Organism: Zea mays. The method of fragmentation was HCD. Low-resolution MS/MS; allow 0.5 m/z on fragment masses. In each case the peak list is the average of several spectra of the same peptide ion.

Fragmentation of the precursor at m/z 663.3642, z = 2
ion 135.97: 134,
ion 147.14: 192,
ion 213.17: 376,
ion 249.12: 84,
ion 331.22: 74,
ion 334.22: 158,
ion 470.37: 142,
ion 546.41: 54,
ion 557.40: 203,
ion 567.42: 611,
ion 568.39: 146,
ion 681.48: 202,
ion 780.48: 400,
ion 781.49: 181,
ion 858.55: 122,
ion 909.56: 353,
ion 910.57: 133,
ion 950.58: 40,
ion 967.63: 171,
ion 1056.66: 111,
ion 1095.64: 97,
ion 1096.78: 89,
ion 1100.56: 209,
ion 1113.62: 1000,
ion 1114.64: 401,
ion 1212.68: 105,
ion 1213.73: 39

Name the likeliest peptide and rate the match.
1. IVGFEVNPHSVK 99%

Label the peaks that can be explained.
147.14 -> y(1) +K | 470.37 -> y(4) +HSV | 567.42 -> y(5) +P | 681.48 -> y(6) +N | 780.48 -> y(7) +V | 909.56 -> y(8) +E | 1056.66 -> y(9) +F | 1113.62 -> y(10) +G | 557.40 -> y(10)²⁺ | 1212.68 -> y(11) +V | 213.17 -> b(2) +IV | 546.41 -> b(5) +GFE | 1095.64 -> y(10)-H2O | 568.39 -> y(5) iso1 | 781.49 -> y(7) iso1 | 910.57 -> y(8) iso1 | 1114.64 -> y(10) iso1 | 1213.73 -> y(11) iso1

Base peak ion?
The signal at m/z 1113.62 is annotated y(10): the last 10 residues (GFEVNPHSVK), charge 1+.